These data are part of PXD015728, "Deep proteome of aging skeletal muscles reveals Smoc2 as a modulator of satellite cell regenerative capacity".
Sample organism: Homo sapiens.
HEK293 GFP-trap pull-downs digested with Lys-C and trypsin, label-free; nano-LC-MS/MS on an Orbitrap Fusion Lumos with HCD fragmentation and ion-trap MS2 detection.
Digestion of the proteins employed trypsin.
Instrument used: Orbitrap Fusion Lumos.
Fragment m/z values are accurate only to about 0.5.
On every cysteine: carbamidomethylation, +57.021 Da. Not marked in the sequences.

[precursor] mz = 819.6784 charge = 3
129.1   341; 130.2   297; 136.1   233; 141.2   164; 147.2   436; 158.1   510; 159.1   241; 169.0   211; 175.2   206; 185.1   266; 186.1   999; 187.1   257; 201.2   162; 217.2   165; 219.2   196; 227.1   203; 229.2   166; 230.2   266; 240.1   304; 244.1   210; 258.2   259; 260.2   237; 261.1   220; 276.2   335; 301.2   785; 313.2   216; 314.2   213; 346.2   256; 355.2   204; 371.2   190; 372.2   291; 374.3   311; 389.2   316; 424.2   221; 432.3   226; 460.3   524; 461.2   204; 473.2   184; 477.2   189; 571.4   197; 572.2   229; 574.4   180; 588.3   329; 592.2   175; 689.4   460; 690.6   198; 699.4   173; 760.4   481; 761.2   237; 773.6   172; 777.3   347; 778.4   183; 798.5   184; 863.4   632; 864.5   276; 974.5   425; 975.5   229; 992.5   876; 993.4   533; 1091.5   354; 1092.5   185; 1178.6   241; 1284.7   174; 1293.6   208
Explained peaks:
129.1  y1-H2O
147.2  y1
175.2  a2
185.1  b2-H2O
258.2  y2-H2O
276.2  y2
574.4  b10²⁺
689.4  b12²⁺
777.3  y13²⁺
1091.5  b19²⁺
Interpretation: MAEESISRNEETSEESQEDEK [90%]
Chemical formula: C95H153N27O47S | Error: +0.0 ppm | Share of listed intensity explained: 17% | Bonds covered: 5 of 20 | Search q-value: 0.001 | Protein: Intron Large complex component GCFC2 (GCFC2, P16383) | Location: 202-222 | Stretches of unproven order: M1-R8, N9-E10, E11-T12, S13-D19